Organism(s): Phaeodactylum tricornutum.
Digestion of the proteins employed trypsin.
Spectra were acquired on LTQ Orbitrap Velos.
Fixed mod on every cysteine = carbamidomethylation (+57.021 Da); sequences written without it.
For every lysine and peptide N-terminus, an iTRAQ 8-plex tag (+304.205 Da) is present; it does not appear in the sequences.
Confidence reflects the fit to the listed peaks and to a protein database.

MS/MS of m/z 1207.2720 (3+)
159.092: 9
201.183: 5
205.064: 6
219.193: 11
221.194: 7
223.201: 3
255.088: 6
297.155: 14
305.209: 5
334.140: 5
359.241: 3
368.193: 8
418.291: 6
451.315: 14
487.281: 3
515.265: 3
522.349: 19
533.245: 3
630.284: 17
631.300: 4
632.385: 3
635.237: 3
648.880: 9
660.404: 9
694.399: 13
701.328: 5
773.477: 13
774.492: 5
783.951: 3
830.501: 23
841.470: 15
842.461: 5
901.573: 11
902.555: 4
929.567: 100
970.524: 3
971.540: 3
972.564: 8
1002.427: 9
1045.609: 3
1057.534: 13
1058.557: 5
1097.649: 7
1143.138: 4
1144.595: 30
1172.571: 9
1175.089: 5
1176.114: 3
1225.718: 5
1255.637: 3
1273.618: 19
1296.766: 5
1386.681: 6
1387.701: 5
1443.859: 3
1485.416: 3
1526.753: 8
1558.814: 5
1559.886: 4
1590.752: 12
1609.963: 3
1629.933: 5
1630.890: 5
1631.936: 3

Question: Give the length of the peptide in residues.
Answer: 28 residues in total.

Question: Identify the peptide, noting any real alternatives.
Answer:
* LNQLGVPAQAFDAWDVGM[+15.9949]ITDSEFGDAK - very high

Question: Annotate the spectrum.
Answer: 159.092 W immonium, 205.064 int. GM[+15.9949], 297.155 int. PAQ, 305.209 tag ion, 334.140 int. AFD, 368.193 int. PAQA, 418.291 b1+, 451.315 y1+, 522.349 y2+, 630.284 int. PAQAFD, 660.404 b3+, 694.399 y4+, 773.477 b4+, 830.501 b5+, 841.470 y5+, 901.573 a6+, 929.567 b6+, 970.524 y6+, 1057.534 y7+, 1097.649 b8+, 1172.571 y8+, 1225.718 b9+, 1273.618 y9+, 1296.766 b10+, 1386.681 y10+, 1526.753 y12-CH4SO+, 1558.814 b12+, 1590.752 y12+